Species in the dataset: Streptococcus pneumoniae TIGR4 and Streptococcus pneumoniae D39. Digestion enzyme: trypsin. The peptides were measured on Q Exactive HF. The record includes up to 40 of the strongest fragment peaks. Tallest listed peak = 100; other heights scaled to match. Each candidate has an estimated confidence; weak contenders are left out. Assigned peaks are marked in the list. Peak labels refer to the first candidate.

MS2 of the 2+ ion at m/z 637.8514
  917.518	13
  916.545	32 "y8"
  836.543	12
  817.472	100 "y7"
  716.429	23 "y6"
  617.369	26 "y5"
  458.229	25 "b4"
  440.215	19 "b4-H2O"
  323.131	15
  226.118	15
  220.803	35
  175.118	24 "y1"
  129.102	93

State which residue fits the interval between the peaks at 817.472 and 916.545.
The peaks are 99.073 apart, matching valine (V) with residue mass 99.068.

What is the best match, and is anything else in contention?
DDKVTVLSIER, probability 99%

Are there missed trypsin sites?
The sequence shows 1: after K3.